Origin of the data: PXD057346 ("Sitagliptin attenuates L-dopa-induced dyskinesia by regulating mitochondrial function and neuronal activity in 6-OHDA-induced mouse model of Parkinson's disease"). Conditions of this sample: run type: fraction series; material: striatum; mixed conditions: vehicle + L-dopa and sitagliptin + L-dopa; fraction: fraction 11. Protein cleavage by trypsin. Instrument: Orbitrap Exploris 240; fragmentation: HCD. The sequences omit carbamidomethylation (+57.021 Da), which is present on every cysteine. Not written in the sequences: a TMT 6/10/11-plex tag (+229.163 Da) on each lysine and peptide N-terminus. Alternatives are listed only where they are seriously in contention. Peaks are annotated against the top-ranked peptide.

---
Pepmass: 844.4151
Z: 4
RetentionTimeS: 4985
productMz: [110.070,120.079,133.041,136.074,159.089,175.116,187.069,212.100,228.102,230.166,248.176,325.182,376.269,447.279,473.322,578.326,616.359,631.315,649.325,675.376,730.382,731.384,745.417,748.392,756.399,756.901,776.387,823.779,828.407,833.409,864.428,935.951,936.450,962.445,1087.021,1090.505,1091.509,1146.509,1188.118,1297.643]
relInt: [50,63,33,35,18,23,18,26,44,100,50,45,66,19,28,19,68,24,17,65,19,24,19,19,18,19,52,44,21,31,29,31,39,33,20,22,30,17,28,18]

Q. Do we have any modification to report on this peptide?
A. No, none to report.

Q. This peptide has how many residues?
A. Peptide length = 23 residues.

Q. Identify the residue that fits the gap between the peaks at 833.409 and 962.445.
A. The distance between the peaks is 129.036, which fits the residue mass of glutamate (E), 129.043.

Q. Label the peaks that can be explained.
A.
m/z 376.269: y1
m/z 447.279: y3^2
m/z 1297.643: y6
m/z 649.325: y6^2
m/z 748.392: y8^2
m/z 828.407: y9^2
m/z 935.951: y12^2
m/z 616.359: b3
m/z 776.387: b4
m/z 833.409: b5
m/z 962.445: b6
m/z 1090.505: b7
m/z 133.041: Imm-C(cam)
m/z 230.166: whole tag
m/z 936.450: y12^2+i
m/z 1091.509: b7+i

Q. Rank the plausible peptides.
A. CILCGEQLGMLGSACVVCEDCKK, near certain

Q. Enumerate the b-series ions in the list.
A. b3, b4, b5, b6 and b7.

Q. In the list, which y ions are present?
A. y1, y3, y6, y8, y9 and y12.

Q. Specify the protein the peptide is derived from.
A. Rabphilin-3A (Rph3a, P47708), residues 94 to 116.

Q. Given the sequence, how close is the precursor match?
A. The expected m/z is 844.4224, making the error -8.6 ppm.